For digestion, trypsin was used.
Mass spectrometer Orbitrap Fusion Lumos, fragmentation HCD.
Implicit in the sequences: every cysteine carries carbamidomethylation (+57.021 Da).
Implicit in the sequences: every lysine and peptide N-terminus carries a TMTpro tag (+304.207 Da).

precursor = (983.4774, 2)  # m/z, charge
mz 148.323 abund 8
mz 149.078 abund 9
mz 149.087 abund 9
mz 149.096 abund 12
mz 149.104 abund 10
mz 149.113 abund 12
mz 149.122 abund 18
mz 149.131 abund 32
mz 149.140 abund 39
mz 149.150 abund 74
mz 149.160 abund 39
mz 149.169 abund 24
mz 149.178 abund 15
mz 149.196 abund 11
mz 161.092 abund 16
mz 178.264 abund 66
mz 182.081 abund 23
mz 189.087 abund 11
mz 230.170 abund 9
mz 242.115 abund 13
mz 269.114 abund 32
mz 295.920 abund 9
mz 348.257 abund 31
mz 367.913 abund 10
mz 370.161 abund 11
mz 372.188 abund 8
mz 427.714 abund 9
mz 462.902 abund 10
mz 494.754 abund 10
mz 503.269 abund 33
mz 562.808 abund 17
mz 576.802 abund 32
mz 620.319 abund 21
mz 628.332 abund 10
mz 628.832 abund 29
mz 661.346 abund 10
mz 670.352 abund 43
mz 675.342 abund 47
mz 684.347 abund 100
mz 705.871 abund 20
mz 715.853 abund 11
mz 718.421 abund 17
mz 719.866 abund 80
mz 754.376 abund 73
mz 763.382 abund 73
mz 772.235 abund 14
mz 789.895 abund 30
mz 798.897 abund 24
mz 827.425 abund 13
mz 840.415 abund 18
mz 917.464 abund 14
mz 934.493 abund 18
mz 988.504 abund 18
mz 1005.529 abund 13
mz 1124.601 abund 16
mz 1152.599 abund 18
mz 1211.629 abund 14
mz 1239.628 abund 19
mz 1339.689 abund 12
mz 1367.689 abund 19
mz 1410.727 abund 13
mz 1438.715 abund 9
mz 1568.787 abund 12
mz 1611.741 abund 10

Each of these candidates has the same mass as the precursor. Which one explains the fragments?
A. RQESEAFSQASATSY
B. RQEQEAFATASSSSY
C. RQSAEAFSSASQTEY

A
How many b and y ions match? 16 for A, 3 for B and 3 for C.

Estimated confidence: almost certain, 99%
Ions assigned: 161.092 = int. TS-CO, 182.081 = y1, 189.087 = int. TS, 269.114 = y2, 370.161 = y3, 576.802 = b7^2+, 620.319 = b8^2+, 675.342 = b9-H2O^2+, 684.347 = b9^2+, 718.421 = b3, 719.866 = b10^2+, 754.376 = b11-H2O^2+, 763.382 = b11^2+, 789.895 = b12-H2O^2+, 798.897 = b12^2+, 840.415 = b13-H2O^2+, 917.464 = b5-NH3, 934.493 = b5, 988.504 = b6-NH3, 1005.529 = b6, 1124.601 = a7, 1152.599 = b7, 1211.629 = a8, 1239.628 = b8, 1339.689 = a9, 1367.689 = b9, 1410.727 = a10, 1438.715 = b10